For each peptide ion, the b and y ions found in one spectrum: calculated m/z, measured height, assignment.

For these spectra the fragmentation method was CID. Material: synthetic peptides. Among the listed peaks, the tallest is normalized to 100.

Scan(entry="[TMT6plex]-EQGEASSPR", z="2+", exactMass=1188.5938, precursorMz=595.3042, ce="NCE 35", msms=[(175.119, 6, "y1"), (272.172, 13, "y2"), (323.661, 6, "y6^2+"), (352.172, 1, "y7^2+"), (359.213, 41, "b1"), (416.201, 3, "y8^2+"), (446.236, 9, "y4"), (487.271, 27, "b2"), (517.273, 100, "y5"), (544.293, 18, "b3"), (646.315, 12, "y6"), (673.335, 92, "b4"), (703.337, 30, "y7"), (744.373, 35, "b5"), (831.405, 70, "b6"), (918.437, 62, "b7"), (1015.489, 15, "b8")])

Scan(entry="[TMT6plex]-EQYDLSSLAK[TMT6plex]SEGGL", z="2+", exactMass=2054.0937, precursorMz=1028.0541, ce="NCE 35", msms=[(359.213, 8, "b1"), (487.271, 11, "b2"), (589.335, 1, "y10^2+"), (645.877, 3, "y11^2+"), (650.335, 11, "b3"), (703.390, 1, "y12^2+"), (765.362, 86, "b4"), (784.922, 2, "y13^2+"), (797.448, 54, "b10^2+"), (819.477, 18, "y6"), (840.964, 21, "b11^2+"), (848.951, 3, "y14^2+"), (878.446, 22, "b5"), (890.514, 24, "y7"), (905.485, 66, "b12^2+"), (933.996, 18, "b13^2+"), (962.507, 100, "b14^2+"), (965.478, 16, "b6"), (1003.599, 10, "y8"), (1052.510, 8, "b7"), (1090.631, 15, "y9"), (1165.594, 10, "b8"), (1177.663, 24, "y10"), (1236.631, 15, "b9"), (1290.747, 51, "y11"), (1405.774, 11, "y12"), (1568.837, 7, "y13"), (1593.889, 2, "b10"), (1680.921, 2, "b11"), (1696.896, 5, "y14")])

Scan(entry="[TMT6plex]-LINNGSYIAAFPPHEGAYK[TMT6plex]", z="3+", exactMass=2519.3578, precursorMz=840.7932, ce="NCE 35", msms=[(343.254, 3, "b1"), (376.276, 9, "y1"), (456.338, 5, "b2"), (467.253, 21, "y6^2+"), (515.780, 7, "y7^2+"), (539.339, 9, "y2"), (564.306, 100, "y8^2+"), (570.381, 3, "b3"), (610.376, 5, "y3"), (637.840, 15, "y9^2+"), (667.398, 33, "y4"), (673.359, 5, "y10^2+"), (684.424, 3, "b4"), (708.877, 3, "y11^2+"), (741.446, 4, "b5"), (765.419, 3, "y12^2+"), (796.440, 17, "y5"), (828.478, 7, "b6"), (862.970, 4, "b14^2+"), (890.467, 1, "y14^2+"), (927.491, 14, "b15^2+"), (933.499, 18, "y6"), (956.002, 4, "b16^2+"), (975.999, 1, "y16^2+"), (991.541, 34, "b7"), (1030.552, 25, "y7"), (1033.021, 4, "y17^2+"), (1073.052, 5, "b18^2+"), (1089.563, 3, "y18^2+"), (1104.625, 6, "b8"), (1127.605, 68, "y8"), (1175.662, 8, "b9"), (1246.699, 21, "b10"), (1274.673, 6, "y9"), (1345.710, 3, "y10"), (1393.768, 42, "b11"), (1416.747, 2, "y11")])

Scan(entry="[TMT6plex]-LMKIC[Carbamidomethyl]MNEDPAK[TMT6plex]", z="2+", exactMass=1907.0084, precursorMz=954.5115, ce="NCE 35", msms=[(343.254, 11, "b1"), (376.276, 26, "y1"), (517.263, 2, "y7^2+"), (659.393, 98, "y4"), (875.504, 8, "b5"), (1249.630, 100, "b8"), (1364.657, 5, "b9"), (1532.747, 19, "b11"), (1565.769, 22, "y11")])

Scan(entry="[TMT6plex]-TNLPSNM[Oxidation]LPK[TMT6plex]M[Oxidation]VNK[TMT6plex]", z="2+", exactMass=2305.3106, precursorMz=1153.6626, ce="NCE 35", msms=[(558.345, 100, "b3"), (874.994, 67, "y11^2+"), (1003.508, 33, "b7"), (1116.592, 67, "b8"), (1190.733, 100, "y6"), (1748.980, 67, "y11")])

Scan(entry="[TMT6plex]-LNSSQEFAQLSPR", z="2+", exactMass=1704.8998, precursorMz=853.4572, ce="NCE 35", msms=[(272.172, 8, "y2"), (343.254, 34, "b1"), (359.204, 16, "y3"), (457.297, 29, "b2"), (472.288, 13, "y4"), (544.329, 21, "b3"), (600.346, 16, "y5"), (631.361, 18, "b4"), (671.383, 24, "y6"), (759.420, 28, "b5"), (818.452, 75, "y7"), (888.462, 88, "b6"), (947.495, 26, "y8"), (1035.531, 36, "b7"), (1075.553, 24, "y9"), (1106.568, 40, "b8"), (1162.585, 37, "y10"), (1234.627, 49, "b9"), (1249.617, 40, "y11"), (1347.711, 41, "b10"), (1363.660, 100, "y12"), (1434.743, 35, "b11"), (1531.795, 12, "b12")])

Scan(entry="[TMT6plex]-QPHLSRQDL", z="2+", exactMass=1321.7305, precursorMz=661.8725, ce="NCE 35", msms=[(247.129, 2, "y2"), (358.229, 24, "b1"), (396.732, 1, "b5^2+"), (474.782, 9, "b6^2+"), (483.262, 3, "y8^2+"), (531.289, 4, "y4"), (538.812, 4, "b7^2+"), (592.340, 4, "b3"), (596.325, 100, "b8^2+"), (618.321, 7, "y5"), (705.424, 4, "b4"), (731.405, 3, "y6"), (792.457, 1, "b5"), (868.464, 1, "y7"), (948.558, 2, "b6"), (965.516, 45, "y8"), (1076.616, 2, "b7")])

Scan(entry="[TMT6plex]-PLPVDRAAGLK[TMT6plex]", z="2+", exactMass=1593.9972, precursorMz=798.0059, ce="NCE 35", msms=[(344.731, 17, "y5^2+"), (376.276, 23, "y1"), (422.782, 24, "y6^2+"), (440.307, 34, "b2"), (454.282, 2, "b6^2+"), (489.360, 8, "y2"), (537.360, 1, "b3"), (546.381, 19, "y3"), (553.830, 8, "b9^2+"), (578.356, 4, "y9^2+"), (610.372, 6, "b10^2+"), (617.418, 10, "y4"), (636.428, 17, "b4"), (688.456, 23, "y5"), (751.455, 98, "b5"), (844.557, 100, "y6"), (907.556, 12, "b6"), (959.584, 9, "y7"), (1049.630, 7, "b8"), (1058.652, 2, "y8"), (1106.652, 4, "b9"), (1155.705, 54, "y9"), (1219.736, 19, "b10"), (1268.789, 9, "y10")])

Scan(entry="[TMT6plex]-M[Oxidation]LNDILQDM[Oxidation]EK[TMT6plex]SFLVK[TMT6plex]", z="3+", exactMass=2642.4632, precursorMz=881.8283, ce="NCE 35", msms=[(376.276, 40, "y1"), (588.428, 20, "y3"), (590.397, 40, "y6^2+"), (654.918, 40, "y7^2+"), (719.360, 40, "b4"), (728.436, 100, "y8^2+"), (822.529, 20, "y5"), (849.979, 100, "y10^2+"), (963.063, 40, "y12^2+"), (1134.605, 40, "b15^2+"), (1179.786, 40, "y6"), (1188.613, 40, "b8")])

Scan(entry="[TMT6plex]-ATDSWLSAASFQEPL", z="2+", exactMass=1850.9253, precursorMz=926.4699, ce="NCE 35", msms=[(301.207, 2, "b1"), (358.197, 9, "y3"), (486.256, 9, "y4"), (517.282, 7, "b3"), (604.314, 4, "b4"), (633.324, 9, "y5"), (720.356, 37, "y6"), (790.393, 24, "b5"), (791.393, 50, "y7"), (862.430, 26, "y8"), (903.477, 59, "b6"), (949.463, 24, "y9"), (990.509, 22, "b7"), (1061.547, 41, "b8"), (1062.547, 28, "y10"), (1132.584, 96, "b9"), (1219.616, 26, "b10"), (1248.626, 2, "y11"), (1335.658, 4, "y12"), (1366.684, 28, "b11"), (1494.743, 24, "b12"), (1623.785, 100, "b13")])

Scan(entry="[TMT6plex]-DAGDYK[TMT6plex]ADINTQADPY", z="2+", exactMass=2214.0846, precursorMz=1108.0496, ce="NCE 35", msms=[(345.197, 5, "b1"), (588.283, 5, "b4"), (647.838, 5, "b8^2+"), (761.401, 2, "b10^2+"), (811.925, 1, "b11^2+"), (814.412, 2, "y12^2+"), (875.954, 6, "b12^2+"), (911.473, 7, "b13^2+"), (968.986, 100, "b14^2+"), (1017.513, 3, "b15^2+"), (1179.641, 1, "b7"), (1294.668, 4, "b8"), (1407.752, 1, "b9"), (1627.817, 3, "y12"), (1870.902, 3, "y15")])